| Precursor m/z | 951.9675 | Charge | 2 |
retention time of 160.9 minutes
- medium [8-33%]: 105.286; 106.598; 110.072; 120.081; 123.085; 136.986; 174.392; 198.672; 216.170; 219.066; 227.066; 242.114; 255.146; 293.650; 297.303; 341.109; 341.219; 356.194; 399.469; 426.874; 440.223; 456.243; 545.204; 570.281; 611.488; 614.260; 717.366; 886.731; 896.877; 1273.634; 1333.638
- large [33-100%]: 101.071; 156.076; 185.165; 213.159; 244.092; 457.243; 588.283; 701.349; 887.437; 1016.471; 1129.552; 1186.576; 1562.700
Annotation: y1 +H at 156.076, y2 +V at 255.146, y3 +T at 356.194, y4 +T at 457.243, y5 +M at 588.283, y8 +EGL at 887.437, y9 +E at 1016.471, y10 +I at 1129.552, y11 +G at 1186.576, y12 +F at 1333.638, y14 +DN at 1562.700, b2 +VI at 213.159, b3 +Q at 341.219, b4 +D at 456.243, b5 +N at 570.281, b6 +F at 717.366, a2 at 185.165, internal QD at 244.092, Q immonium at 101.071, H immonium at 110.072, F immonium at 120.081
Likeliest peptide: VIQDNFGIEEGLMTTVH
Est. probability: 0.99
Modified residues: none
Share of listed intensity explained: 68%
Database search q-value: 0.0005
Measured neutral mass: 1901.920 Da
Cleavage: one end was not made by the enzyme
Residues the ladder does not order: V1-I2, E10-L12

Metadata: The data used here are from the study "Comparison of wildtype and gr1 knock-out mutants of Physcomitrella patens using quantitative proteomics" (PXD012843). The sample was prepared from Physcomitrium patens. Sample conditions: material: protonema; treatment: high light; time: 1 h; mixed genotypes: wild type background (plastid roGFP2 sensor line) and gr1 knockout. The enzyme used for digestion was trypsin. MS/MS on Q Exactive, fragmentation by HCD.